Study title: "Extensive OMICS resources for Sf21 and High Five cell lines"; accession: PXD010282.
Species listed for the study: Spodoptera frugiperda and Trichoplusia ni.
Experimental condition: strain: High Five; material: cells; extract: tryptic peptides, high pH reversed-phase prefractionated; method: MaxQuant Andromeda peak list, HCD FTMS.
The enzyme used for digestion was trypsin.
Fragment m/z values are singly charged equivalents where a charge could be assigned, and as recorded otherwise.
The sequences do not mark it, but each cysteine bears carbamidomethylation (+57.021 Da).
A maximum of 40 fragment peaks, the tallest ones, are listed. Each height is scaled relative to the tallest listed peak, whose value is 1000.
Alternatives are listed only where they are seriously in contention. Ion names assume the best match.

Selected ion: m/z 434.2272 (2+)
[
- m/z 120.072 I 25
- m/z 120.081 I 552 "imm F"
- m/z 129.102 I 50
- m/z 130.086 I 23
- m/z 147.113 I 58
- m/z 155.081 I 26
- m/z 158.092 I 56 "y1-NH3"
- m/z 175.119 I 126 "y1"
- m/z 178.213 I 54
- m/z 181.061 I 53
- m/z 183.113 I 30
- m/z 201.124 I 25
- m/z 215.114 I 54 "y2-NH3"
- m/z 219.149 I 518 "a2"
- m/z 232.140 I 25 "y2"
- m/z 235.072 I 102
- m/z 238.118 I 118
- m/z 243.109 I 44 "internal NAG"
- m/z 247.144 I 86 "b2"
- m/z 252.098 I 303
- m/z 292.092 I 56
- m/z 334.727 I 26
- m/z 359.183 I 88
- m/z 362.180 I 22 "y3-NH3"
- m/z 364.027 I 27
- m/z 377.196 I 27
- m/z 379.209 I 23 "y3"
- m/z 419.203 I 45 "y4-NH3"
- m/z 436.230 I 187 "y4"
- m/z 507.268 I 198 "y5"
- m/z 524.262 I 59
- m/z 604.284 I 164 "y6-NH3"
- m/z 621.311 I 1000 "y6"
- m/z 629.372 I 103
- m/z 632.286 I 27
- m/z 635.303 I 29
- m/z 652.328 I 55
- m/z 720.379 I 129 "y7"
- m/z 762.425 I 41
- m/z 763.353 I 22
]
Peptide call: FVNAGFGR (prob. 99%)
PTMs: none
Molecular formula: C40H58N12O10
Monoisotopic mass: 866.4399 Da
Precursor mass error: -0.0 ppm
Intensity explained: 69%
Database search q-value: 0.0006
Neutral mass: 866.440 Da
Peptide ends: one end was not made by the enzyme